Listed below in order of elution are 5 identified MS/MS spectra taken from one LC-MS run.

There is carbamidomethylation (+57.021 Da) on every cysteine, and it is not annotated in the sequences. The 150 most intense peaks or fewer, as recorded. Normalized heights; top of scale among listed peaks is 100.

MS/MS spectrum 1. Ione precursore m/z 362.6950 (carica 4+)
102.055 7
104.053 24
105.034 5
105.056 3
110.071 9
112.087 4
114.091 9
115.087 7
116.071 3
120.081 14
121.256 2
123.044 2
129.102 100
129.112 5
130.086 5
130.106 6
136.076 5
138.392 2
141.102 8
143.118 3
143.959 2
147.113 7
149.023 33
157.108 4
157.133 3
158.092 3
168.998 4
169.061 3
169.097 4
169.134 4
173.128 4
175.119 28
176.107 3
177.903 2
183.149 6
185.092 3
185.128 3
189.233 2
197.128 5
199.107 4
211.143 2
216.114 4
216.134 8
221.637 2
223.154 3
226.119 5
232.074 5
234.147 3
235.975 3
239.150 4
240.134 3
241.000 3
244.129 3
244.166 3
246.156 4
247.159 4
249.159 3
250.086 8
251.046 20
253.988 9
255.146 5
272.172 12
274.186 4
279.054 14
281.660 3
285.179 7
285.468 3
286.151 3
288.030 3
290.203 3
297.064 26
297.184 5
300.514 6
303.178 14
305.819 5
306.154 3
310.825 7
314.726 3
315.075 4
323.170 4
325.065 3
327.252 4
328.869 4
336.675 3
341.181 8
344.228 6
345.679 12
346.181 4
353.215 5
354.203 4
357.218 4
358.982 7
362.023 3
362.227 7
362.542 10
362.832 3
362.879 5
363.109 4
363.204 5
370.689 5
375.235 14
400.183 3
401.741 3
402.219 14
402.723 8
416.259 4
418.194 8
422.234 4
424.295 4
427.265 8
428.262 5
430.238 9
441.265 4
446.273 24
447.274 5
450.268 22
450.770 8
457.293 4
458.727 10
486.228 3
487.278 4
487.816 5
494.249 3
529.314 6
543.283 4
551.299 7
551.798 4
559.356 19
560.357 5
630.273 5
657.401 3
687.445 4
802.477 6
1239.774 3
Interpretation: MSKSDPDKLATVR, probability 99%
Molecular formula: C60H106N18O21S | Theoretical neutral mass: 1446.7501 Da | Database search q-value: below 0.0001 | Neutral mass: 1446.751 Da
Marked peaks: y_1 = 175.119, y_2 = 274.186, y_3 = 375.235, y_4 = 446.273, y_5 = 559.356, y_6 = 687.445, y_6^2 = 344.228, y_7 = 802.477, y_7^2 = 401.741, y_8^2 = 450.268, y_8^3 = 300.514, y_10^2 = 551.299, y_1-H2O = 157.108, y_1-NH3 = 158.092, y_4-H2O = 428.262, y_8-H2O^2 = 441.265, internal PDK = 341.181, internal SKSD = 418.194, M immonium = 104.053, R-NH3 immonium = 112.087, R immonium = 129.112, M immonium isotope = 105.056, y_4 isotope = 447.274, y_8^2 isotope = 450.770, y_10^2 isotope = 551.798, y_5 isotope = 560.357

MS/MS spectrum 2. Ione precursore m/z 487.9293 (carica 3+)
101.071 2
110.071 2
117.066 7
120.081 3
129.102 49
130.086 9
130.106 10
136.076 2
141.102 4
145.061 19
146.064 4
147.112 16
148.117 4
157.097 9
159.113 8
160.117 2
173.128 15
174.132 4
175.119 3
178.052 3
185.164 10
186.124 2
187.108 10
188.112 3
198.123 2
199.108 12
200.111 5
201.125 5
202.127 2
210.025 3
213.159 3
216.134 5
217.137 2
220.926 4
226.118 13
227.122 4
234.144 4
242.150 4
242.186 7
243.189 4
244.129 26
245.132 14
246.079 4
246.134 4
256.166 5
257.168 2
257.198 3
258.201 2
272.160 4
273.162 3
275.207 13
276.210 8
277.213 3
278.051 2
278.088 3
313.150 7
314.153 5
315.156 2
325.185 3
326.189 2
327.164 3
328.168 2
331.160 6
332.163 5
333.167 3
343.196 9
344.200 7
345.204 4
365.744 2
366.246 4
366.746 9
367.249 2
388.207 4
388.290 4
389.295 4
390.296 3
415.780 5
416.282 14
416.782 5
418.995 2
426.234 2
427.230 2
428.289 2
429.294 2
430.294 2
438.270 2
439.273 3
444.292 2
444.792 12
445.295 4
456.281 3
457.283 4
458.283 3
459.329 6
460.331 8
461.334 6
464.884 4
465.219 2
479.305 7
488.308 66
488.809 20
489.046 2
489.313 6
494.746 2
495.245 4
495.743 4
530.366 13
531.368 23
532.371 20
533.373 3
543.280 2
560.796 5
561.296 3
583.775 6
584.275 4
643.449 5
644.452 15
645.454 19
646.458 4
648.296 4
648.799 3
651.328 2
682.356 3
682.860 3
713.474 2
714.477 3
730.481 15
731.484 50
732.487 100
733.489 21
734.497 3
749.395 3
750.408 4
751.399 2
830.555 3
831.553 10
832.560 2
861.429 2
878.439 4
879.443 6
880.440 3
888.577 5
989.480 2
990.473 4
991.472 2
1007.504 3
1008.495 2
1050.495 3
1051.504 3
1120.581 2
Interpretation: VGSVLQEGCGKISK, probability 99%
Molecular formula: C61H108N18O21S | Theoretical neutral mass: 1460.7657 Da | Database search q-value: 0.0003 | Neutral mass: 1460.766 Da
Marked peaks: y_1 = 147.112, y_2 = 234.144, y_7 = 749.395, y_8 = 878.439, b_2 = 157.097, b_3 = 244.129, b_4 = 343.196, b_5 = 456.281, y_1-NH3 = 130.086, y_9-H2O^2 = 494.746, b_3-H2O = 226.118, b_4-H2O = 325.185, b_5-H2O = 438.270, a_2 = 129.102, a_3 = 216.134, a_5 = 428.289, Q immonium = 101.071, a_2 isotope = 130.106, y_1 isotope = 148.117, a_3 isotope = 217.137, b_3-H2O isotope = 227.122
Apparently also in the isolation window: SGVSLAALKK, 2+, precursor 487.31. Ions: b_2 = 145.061, y_2 = 275.207, b_4 = 331.160, y_3 = 388.290, y_4 = 459.329, y_5 = 530.366, y_6 = 643.449, y_7 = 730.481

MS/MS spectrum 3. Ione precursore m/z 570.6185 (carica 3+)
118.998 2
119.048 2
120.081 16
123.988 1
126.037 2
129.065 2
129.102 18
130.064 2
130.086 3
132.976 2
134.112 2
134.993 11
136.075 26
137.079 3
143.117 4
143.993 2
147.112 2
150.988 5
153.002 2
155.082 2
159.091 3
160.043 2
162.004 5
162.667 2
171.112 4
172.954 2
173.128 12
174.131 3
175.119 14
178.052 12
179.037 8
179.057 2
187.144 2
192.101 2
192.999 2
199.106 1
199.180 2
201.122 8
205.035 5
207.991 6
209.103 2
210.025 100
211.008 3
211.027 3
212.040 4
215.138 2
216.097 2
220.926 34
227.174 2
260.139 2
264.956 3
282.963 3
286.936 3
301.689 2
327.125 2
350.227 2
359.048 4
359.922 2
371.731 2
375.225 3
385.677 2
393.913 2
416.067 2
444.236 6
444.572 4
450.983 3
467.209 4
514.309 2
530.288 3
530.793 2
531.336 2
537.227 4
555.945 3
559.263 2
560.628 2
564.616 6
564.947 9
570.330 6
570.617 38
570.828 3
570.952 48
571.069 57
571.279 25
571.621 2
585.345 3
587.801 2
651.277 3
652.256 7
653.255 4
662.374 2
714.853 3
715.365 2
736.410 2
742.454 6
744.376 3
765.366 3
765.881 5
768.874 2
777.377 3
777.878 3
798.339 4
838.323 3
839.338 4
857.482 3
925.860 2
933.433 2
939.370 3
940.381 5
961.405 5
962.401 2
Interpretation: YTDRDFYFASIRR, probability 99%
Molecular formula: C78H112N22O22 | Theoretical neutral mass: 1708.8322 Da | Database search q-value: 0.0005 | Neutral mass: 1708.834 Da
Marked peaks: y_1 = 175.119, y_4 = 531.336, y_5^2 = 301.689, y_6^2 = 375.225, y_8^2 = 530.288, y_9^2 = 587.801, y_10^3 = 444.236, b_5 = 651.277, b_6 = 798.339, b_7 = 961.405, y_4-NH3 = 514.309, y_5-NH3 = 585.345, y_11-NH3^2 = 714.853, y_12-NH3^2 = 765.366, precursor-H2O^3 = 564.616, precursor-NH3^3 = 564.947, precursor^3 = 570.617, F immonium = 120.081, Y immonium = 136.075, Y immonium isotope = 137.079, y_10^3 isotope = 444.572, y_8^2 isotope = 530.793, precursor^3 isotope = 570.952, b_7 isotope = 962.401

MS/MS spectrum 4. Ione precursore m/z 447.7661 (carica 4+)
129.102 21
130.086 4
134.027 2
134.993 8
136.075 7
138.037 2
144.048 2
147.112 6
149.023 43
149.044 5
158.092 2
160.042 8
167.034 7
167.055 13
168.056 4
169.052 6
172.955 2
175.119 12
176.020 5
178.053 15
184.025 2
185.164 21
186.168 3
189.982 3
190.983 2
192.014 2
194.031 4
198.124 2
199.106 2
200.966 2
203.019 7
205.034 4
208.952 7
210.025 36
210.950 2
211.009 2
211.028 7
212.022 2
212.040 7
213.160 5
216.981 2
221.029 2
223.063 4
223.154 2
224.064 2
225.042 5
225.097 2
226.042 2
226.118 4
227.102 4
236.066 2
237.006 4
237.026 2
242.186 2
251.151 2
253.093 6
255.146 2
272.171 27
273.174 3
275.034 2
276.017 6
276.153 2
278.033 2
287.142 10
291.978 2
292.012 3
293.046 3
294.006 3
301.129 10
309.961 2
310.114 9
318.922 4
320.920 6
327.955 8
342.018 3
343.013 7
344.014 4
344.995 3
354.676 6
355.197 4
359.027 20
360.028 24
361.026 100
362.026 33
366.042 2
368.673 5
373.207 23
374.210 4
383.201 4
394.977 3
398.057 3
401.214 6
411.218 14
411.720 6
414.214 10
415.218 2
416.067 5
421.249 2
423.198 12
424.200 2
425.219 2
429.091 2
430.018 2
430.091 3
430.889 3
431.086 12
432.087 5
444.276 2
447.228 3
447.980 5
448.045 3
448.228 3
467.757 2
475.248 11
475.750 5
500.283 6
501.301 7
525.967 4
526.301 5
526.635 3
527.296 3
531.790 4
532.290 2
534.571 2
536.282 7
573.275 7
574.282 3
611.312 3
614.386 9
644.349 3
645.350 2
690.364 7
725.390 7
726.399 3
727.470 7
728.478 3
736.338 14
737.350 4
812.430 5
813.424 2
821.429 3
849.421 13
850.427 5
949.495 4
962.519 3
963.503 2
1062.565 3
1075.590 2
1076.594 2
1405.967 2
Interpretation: IVPFRGDYLLLKPEK, probability 90%
Molecular formula: C86H138N20O21 | Theoretical neutral mass: 1787.0345 Da | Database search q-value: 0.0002 | Neutral mass: 1787.035 Da
Marked peaks: y_1 = 147.112, y_2 = 276.153, y_3 = 373.207, y_4 = 501.301, y_5 = 614.386, y_6 = 727.470, y_13^3 = 525.967, b_2 = 213.160, y_1-H2O = 129.102, y_1-NH3 = 130.086, y_3-H2O = 355.197, a_2 = 185.164, Y immonium = 136.075, a_2 isotope = 186.168, y_3 isotope = 374.210, y_13^3 isotope = 526.301, y_13^3 2nd isotope = 526.635, y_6 isotope = 728.478
Apparently also in the isolation window: DHGLLIYHIPQVEPR, 4+, precursor 447.50. Ions: y_1 = 175.119, b_2 = 253.093, y_2 = 272.171, b_3 = 310.114, y_3 = 401.214, b_4 = 423.198, y_4 = 500.283, b_5 = 536.282, y_6 = 725.390, b_7 = 812.430, b_9 = 1062.565

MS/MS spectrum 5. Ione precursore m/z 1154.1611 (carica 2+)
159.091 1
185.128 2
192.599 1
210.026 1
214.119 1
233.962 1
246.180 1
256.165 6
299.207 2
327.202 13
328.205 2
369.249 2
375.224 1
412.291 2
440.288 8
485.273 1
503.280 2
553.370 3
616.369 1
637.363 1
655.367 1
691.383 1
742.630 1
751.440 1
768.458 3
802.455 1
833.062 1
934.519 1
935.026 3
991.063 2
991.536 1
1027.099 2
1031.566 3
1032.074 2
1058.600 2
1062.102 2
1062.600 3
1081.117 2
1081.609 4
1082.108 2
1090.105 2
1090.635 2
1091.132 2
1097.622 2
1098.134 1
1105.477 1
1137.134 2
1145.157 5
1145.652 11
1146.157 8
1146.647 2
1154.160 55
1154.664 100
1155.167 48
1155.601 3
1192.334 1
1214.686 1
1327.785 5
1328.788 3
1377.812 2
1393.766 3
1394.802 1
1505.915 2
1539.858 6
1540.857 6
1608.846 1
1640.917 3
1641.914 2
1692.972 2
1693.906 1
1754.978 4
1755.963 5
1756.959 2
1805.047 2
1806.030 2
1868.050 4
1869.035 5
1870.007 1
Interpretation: IAAAILNTPDLRKQWLQEVK, probability 99%
Molecular formula: C105H175N29O29 | Theoretical neutral mass: 2306.3111 Da | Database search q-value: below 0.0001 | Neutral mass: 2306.308 Da
Marked peaks: y_2 = 246.180, y_3 = 375.224, y_4 = 503.280, y_5 = 616.369, y_6 = 802.455, y_8 = 1058.600, y_9 = 1214.686, y_10 = 1327.785, y_12 = 1539.858, y_13 = 1640.917, y_14 = 1754.978, y_15 = 1868.050, y_15^2 = 934.519, y_16^2 = 991.063, y_18^2 = 1062.102, y_19^2 = 1097.622, b_2 = 185.128, b_3 = 256.165, b_4 = 327.202, b_5 = 440.288, b_6 = 553.370, b_8 = 768.458, b_13 = 1377.812, b_16 = 1805.047, b_18^2 = 1031.566, b_19^2 = 1081.117, y_4-H2O = 485.273, b_8-NH3 = 751.440, a_4 = 299.207, a_5 = 412.291, precursor-H2O^2 = 1145.157, precursor-NH3^2 = 1145.652, precursor^2 = 1154.160, internal AAA = 214.119, internal AAIL = 369.249, W immonium = 159.091, b_4 isotope = 328.205, y_15^2 isotope = 935.026, b_18^2 isotope = 1032.074, y_18^2 isotope = 1062.600, precursor-NH3^2 isotope = 1146.157, precursor^2 isotope = 1154.664, precursor^2 2nd isotope = 1155.167, y_10 isotope = 1328.788, y_12 isotope = 1540.857, y_13 isotope = 1641.914

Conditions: Species listed for the study: Homo sapiens and Mus musculus. Proteolysis: trypsin. The instrument was Q Exactive.